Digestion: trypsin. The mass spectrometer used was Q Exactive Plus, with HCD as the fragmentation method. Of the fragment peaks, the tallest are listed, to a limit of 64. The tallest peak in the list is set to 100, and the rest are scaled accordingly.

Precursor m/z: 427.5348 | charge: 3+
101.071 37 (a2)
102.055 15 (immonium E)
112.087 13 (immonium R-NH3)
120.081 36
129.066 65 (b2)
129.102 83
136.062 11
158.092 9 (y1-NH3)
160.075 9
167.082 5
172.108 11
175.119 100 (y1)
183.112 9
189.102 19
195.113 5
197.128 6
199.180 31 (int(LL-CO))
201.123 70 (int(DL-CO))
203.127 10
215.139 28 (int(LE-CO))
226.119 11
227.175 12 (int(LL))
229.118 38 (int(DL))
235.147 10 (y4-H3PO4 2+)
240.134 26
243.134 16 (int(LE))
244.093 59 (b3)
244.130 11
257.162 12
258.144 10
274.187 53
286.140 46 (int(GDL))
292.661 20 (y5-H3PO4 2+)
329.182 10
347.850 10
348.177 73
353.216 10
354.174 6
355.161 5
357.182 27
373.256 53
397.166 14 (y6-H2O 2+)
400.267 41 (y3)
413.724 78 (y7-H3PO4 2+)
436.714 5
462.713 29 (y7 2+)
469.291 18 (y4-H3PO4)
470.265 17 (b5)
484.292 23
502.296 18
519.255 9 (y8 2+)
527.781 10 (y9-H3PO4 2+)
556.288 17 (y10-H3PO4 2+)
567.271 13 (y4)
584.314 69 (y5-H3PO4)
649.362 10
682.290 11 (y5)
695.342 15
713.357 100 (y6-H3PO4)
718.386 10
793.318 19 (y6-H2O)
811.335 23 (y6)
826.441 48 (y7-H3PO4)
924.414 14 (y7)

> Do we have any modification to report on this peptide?
Yes, the peptide carries phosphorylation on S8.

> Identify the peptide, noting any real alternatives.
AGDLLEDS(+79.97)PKR (99%)

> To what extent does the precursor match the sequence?
Calculated m/z: 427.5343; error: +1.3 ppm.

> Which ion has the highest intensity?
m/z 175.119 is assigned as y1, that is, the last residue (R), charge 1+.